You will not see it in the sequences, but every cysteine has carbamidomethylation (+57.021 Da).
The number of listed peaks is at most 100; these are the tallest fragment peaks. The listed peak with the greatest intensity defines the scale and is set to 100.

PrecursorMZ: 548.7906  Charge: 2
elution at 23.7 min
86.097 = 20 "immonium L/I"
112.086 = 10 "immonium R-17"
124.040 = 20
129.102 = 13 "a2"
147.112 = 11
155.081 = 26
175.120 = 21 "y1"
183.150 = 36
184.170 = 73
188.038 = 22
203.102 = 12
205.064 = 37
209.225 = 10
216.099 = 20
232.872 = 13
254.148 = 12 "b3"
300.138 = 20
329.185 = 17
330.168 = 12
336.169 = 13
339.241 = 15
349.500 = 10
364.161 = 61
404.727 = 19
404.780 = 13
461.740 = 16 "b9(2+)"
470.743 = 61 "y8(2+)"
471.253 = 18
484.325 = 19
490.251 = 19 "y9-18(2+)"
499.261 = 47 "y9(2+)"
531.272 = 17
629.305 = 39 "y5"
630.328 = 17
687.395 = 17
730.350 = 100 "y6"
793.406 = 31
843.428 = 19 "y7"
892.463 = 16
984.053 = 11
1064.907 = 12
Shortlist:
#1 VGPLTETSHR (prob. 99%)
Mods: none | Chemical formula: C46H77N15O16 | Theoretical neutral mass: 1095.5673 Da | Error: -0.6 ppm | Matched intensity: 38% | Backbone bonds with an ion: 6 of 9 | Source protein: Isocitrate lyase (ICL1, P28240) | Residues: 346-355 | Measured neutral mass: 1095.567 Da | Order not fixed by the main ion series: E6-H9

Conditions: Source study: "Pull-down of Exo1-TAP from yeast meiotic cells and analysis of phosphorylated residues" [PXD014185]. Taxon: Saccharomyces cerevisiae. Recorded for this sample: strain: VBD2070; material: meiotic cells; genotype: ndt80 deletion, Exo1-TAP, inducible CDC5; treatment: CDC5 induction; time: 8 h 15 min in meiosis (1 h 15 min after CDC5 induction); medium: sporulation medium; extract: Exo1-TAP pull-down, excised gel band. The protease here was trypsin. MS instrument: Q Exactive HF-X | fragmentation: HCD.